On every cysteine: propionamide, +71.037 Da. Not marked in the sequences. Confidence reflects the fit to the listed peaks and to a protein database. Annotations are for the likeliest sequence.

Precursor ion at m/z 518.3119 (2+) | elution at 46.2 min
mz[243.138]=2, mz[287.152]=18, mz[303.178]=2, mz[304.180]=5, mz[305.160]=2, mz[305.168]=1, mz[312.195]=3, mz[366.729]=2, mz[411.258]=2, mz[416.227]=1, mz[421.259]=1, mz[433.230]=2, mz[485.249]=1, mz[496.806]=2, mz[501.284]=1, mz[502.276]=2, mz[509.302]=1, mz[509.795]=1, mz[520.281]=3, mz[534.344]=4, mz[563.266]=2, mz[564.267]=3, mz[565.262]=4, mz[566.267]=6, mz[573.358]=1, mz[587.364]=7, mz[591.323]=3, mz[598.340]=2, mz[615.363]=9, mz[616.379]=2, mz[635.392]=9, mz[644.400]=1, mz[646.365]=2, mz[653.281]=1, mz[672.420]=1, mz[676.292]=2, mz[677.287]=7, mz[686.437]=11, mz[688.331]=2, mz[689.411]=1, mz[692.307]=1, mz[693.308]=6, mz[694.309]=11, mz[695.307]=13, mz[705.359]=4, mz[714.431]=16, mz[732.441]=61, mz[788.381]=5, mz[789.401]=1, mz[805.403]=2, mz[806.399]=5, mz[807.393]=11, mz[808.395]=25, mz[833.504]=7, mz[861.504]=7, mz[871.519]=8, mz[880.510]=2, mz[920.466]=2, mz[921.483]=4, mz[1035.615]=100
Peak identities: 287.152 b2-NH3; 304.180 b2; 305.160 y2-NH3; 312.195 internal-PTL; 366.729 y6++; 421.259 y3; 485.249 b4-NH3; 502.276 b4; 509.302 parent-H2O++; 509.795 parent-NH3++; 534.344 y4; 598.340 b5-NH3; 615.363 b5; 635.392 y5; 686.437 a6; 714.431 b6; 732.441 y6; 833.504 a7; 861.504 b7; 871.519 y7-NH3; 1035.615 parent
Matches:
#1 FRPTLVFR: 99%
Mods: none
Calculated monoisotopic mass: 1034.6025 Da
Matched intensity: 64%
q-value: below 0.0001
Source protein: 4-aminobutyrate aminotransferase, mitochondrial (ABAT, P80404)
Location: 474-481
Protein's organism: Homo sapiens
Precursor neutral mass: 1034.609 Da
Residues whose order the peaks leave open: F1-R2

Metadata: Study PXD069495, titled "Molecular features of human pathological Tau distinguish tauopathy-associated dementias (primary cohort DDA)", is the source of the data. In terms of species, the sample is from Homo sapiens. Sample details: material: cerebral cortex; clinical group: chronic traumatic encephalopathy; extract: sarkosyl-insoluble fraction. The protein sample was treated with trypsin for digestion. The data come from timsTOF Pro.